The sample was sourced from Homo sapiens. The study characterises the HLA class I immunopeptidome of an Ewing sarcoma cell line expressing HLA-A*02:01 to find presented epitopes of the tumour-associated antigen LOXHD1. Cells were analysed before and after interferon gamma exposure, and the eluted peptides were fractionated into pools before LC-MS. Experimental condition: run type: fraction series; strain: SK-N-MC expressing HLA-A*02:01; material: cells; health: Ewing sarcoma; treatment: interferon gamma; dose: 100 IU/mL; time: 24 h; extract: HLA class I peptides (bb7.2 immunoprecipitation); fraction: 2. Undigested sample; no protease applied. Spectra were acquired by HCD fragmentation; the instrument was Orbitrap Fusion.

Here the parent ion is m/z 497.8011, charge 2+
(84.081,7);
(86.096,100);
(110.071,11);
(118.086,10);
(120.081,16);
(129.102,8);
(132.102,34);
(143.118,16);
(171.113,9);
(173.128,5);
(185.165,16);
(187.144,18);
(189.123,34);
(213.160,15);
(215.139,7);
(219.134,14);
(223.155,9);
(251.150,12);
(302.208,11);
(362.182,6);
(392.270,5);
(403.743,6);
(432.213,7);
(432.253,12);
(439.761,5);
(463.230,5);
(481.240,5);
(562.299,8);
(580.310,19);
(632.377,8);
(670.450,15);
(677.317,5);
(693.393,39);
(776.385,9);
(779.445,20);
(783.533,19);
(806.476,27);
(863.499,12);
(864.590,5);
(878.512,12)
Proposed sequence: HLETVILGL (confidence 0.99)
Theoretical neutral mass: 993.5859 Da; Intensity explained: 65%; Backbone bonds with an ion: 6 of 8; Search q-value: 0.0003; Measured neutral mass: 993.588 Da
Peaks accounted for:
(84.081,7) unassigned;
(86.096,100) L/I immonium;
(110.071,11) H immonium;
(118.086,10) unassigned;
(120.081,16) unassigned;
(129.102,8) unassigned;
(132.102,34) y1;
(143.118,16) unassigned;
(171.113,9) y2-H2O;
(173.128,5) unassigned;
(185.165,16) int(VI-CO);
(187.144,18) unassigned;
(189.123,34) y2;
(213.160,15) int(VI);
(215.139,7) unassigned;
(219.134,14) unassigned;
(223.155,9) a2;
(251.150,12) b2;
(302.208,11) y3;
(362.182,6) b3-H2O;
(392.270,5) unassigned;
(403.743,6) b7^2+;
(432.213,7) unassigned;
(432.253,12) b8^2+;
(439.761,5) unassigned;
(463.230,5) b4-H2O;
(481.240,5) b4;
(562.299,8) b5-H2O;
(580.310,19) b5;
(632.377,8) unassigned;
(670.450,15) unassigned;
(677.317,5) unassigned;
(693.393,39) b6;
(776.385,9) unassigned;
(779.445,20) unassigned;
(783.533,19) unassigned;
(806.476,27) b7;
(863.499,12) b8;
(864.590,5) unassigned;
(878.512,12) unassigned